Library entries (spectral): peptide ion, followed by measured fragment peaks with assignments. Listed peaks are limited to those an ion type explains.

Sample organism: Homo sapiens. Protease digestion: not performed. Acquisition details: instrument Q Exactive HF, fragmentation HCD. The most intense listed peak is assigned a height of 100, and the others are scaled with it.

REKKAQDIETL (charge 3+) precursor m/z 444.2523
101.072|7 <imm. Q>
102.056|15 <imm. E>
114.092|38 <y_1-18>
132.102|100 <y_1>
215.140|10 <y_2-18>
233.150|42 <y_2>
286.152|9 <b_2>
315.131|6 <AQD internal>
362.709|6 <b_6-17^2>
414.248|7 <b_3>
419.732|7 <b_7-18^2>
420.224|8 <b_7-17^2>
428.737|34 <b_7^2>
438.245|7 <p-18^3>
476.768|8 <b_8-17^2>
485.280|40 <b_8^2>
540.795|7 <b_9-18^2>
549.801|48 <b_9^2>
591.319|19 <b_10-18^2>
600.324|29 <b_10^2>
856.466|6 <b_7>
Certainty: 99%